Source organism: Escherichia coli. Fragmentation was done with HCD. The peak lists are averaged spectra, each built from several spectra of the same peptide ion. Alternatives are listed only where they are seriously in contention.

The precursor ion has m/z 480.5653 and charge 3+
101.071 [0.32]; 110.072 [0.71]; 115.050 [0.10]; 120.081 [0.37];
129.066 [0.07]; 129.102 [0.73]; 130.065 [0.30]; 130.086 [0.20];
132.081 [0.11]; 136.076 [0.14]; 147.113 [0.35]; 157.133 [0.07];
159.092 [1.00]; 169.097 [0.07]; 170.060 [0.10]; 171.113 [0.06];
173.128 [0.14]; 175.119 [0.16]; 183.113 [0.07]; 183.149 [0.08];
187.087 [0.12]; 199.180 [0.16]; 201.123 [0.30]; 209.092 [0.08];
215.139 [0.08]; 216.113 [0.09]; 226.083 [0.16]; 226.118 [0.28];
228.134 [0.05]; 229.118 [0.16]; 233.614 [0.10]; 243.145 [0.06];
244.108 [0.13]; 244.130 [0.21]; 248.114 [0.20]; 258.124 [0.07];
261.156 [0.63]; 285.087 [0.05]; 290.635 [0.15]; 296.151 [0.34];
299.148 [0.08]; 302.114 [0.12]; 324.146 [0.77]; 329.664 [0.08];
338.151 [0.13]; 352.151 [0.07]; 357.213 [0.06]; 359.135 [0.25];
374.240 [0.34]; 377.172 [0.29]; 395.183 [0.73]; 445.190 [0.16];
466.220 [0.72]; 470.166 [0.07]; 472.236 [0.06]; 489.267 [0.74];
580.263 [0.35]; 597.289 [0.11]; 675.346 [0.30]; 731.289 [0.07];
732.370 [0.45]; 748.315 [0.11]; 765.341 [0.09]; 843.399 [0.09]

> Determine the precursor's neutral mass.
Applying (m/z − 1.00728) × 3 yields 1438.674 Da.

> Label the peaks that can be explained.
147.113	y_1
261.156	y_2
374.240	y_3
489.267	y_4
675.346	y_5
732.370	y_6
324.146	b_2
395.183	b_3
466.220	b_4
233.614	b_4++
580.263	b_5
290.635	b_5++
765.341	b_7
129.102	y_1-H2O
130.086	y_1-NH3
243.145	y_2-H2O
244.130	y_2-NH3
357.213	y_3-NH3
472.236	y_4-NH3
329.664	y_5-NH3++
843.399	y_7-NH3
377.172	b_3-H2O
748.315	b_7-NH3
296.151	a_2
201.123	internal DL-CO
216.113	internal GW-CO
228.134	internal LN
229.118	internal DL
244.108	internal GW
258.124	internal WA
302.114	internal WD
359.135	internal GWD
101.071	Q immonium
110.072	H immonium
159.092	W immonium

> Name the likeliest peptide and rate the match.
HWAANQGWDLNK
Estimated confidence: 99%
Not ruled out: none in contention

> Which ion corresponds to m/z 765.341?
Assignment for m/z 765.341: b_7, i.e. the first 7 residues (HWAANQG), charge 1+.

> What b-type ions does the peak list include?
b2, b3, b4, b5 and b7.